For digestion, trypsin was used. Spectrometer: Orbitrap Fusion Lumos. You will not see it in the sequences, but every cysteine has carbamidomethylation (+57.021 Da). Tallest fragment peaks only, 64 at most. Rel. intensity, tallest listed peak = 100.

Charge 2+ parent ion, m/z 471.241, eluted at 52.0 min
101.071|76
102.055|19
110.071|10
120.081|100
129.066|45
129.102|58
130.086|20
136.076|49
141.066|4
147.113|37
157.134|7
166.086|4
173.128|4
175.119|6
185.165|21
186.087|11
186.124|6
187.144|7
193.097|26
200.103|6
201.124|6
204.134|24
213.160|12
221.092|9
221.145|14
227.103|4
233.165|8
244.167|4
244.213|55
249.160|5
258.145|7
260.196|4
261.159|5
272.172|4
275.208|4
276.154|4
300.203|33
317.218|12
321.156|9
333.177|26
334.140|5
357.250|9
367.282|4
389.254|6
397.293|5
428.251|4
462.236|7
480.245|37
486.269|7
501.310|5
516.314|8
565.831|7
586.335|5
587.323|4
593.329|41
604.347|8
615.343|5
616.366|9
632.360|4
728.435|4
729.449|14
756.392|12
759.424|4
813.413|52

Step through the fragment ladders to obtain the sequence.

Precursor (2+) at m/z 471.241: neutral mass 940.467 Da.

y ions read from the C-terminal end; the starting point is water plus a proton (19.018):
y1 147.113: +128.095 = K
y2 276.154: +129.041 = E
y3 333.177: +57.023 = G
y4 480.245: +147.068 = F
y5 593.329: +113.084 = L/I
y6 756.392: +163.063 = Y
y7 813.413: +57.021 = G
Difference between MH+ and the last y ion: 128.06 = a gap that may be Q, or A + G (this step gives no order)

b series, read from the N-terminus, beginning at a proton (1.007):
b(n) 129.066: +128.059 = a gap that may be Q, or A + G (this step gives no order)
b(n) 186.087: +57.021 = G
b(n) 462.236: +276.149 = a gap that may be L/I + Y (this step gives no order)

That gives (128.059 Da)GYLFGEK; these steps do not settle the rest. L = Leu or Ile.

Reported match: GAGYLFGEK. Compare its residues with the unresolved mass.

- GA: calculated 128.059, observed 128.059
Peptide mass: 940.465 Da (calculated).

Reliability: 0.99
Interpreted peaks: {"imm(F)": 120.081, "a(2)": 101.071, "y(1)-H2O": 129.102, "y(7)": 813.413, "imm(Y)": 136.076, "b(2)": 129.066, "y(5)": 593.329, "y(4)": 480.245, "y(1)": 147.113, "y(3)": 333.177, "internal GY-CO": 193.097, "y(1)-NH3": 130.086, "imm(E)": 102.055, "y(6)": 756.392, "b(3)": 186.087, "internal GY": 221.092, "internal LF-CO": 233.165, "b(5)": 462.236, "y(2)-H2O": 258.145, "internal LF": 261.159, "internal FGE": 334.140, "y(2)": 276.154}